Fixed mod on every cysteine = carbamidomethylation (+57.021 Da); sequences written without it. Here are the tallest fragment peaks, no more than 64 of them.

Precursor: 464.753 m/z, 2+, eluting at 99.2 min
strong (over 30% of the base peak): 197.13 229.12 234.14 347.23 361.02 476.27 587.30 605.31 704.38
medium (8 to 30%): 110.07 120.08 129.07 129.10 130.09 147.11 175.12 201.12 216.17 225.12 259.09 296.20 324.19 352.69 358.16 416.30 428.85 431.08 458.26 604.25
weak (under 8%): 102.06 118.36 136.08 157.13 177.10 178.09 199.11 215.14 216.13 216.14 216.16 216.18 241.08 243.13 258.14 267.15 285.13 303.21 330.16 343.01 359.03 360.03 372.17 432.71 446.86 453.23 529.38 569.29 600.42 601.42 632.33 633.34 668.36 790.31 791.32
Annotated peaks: 102.06: immonium E | 129.10: y1-H2O | 130.09: y1-NH3 | 147.11: y1 | 197.13: a2 | 201.12: internal-LS | 215.14: internal-EL-CO | 216.13: y2-H2O | 225.12: b2 | 229.12: internal-VE | 234.14: y2 | 241.08: internal-EE-H2O | 243.13: internal-EL | 259.09: internal-EE | 296.20: a3 | 324.19: b3 | 330.16: internal-ELS | 347.23: y3 | 352.69: y6 2+ | 358.16: internal-VEE | 372.17: internal-EEL | 453.23: b4 | 458.26: y4-H2O | 476.27: y4 | 587.30: y5-H2O | 605.31: y5 | 704.38: y6
Best hit: (pyro)-QIVEELSK
Est. probability: 99%
Mods: cyclisation to pyroglutamate on the N-terminus; Share of listed intensity explained: 69%; Bond coverage: 6 of 7; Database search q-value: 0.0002; Neutral mass: 927.491 Da; Residues whose order the peaks leave open: Q1-I2

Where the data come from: The specimen is from Nautilia sp. PV-1. The sample: strain: PV-1; material: cells; genome: NZ_CP026530. Enzymatic digestion was performed using trypsin. The spectra were recorded on Q Exactive HF.